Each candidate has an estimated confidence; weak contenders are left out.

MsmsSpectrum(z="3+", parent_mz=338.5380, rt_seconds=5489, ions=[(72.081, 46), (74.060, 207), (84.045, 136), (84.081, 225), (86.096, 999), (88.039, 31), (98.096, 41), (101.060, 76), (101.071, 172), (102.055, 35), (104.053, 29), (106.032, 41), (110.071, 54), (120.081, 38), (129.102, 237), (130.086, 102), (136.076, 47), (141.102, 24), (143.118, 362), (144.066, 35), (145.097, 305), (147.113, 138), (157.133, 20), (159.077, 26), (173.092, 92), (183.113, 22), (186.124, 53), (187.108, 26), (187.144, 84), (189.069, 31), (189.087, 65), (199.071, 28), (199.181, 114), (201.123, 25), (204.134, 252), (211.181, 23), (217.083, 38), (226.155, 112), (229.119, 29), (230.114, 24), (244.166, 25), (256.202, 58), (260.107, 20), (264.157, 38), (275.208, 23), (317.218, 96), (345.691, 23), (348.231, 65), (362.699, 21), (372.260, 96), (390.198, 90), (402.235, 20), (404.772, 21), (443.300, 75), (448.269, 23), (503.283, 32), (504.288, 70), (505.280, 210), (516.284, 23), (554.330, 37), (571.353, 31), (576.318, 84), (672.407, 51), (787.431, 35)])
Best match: LLDTQAPKK [firm]
Elemental formula: C45H80N12O14 | Calculated monoisotopic mass: 1012.5917 Da | Mass error: +0.5 ppm | Intensity explained: 47% | Bond coverage: 7 of 8 | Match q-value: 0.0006 | From protein: DEAD-box ATP-dependent RNA helicase RhpA (rhpA, O25029) | Position in protein: 251-259 | Protein's organism: Helicobacter pylori | Measured neutral mass: 1012.592 Da | Order not fixed by the main ion series: none
Ion assignments: y1++ = 74.06, imm(Q-NH3) = 84.05, imm(K-NH3) = 84.08, imm(L/I) = 86.10, imm(D) = 88.04, imm(Q) = 101.07, y1-H2O = 129.10, y1-NH3 = 130.09, y1 = 147.11, a2 = 199.18, y2 = 275.21, y3 = 372.26, y4 = 443.30, y5-NH3 = 554.33, y5 = 571.35, y6 = 672.41, y7 = 787.43

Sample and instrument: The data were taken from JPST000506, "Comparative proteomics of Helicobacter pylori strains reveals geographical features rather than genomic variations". The sample: organism: Helicobacter pylori. Digestion was done with trypsin.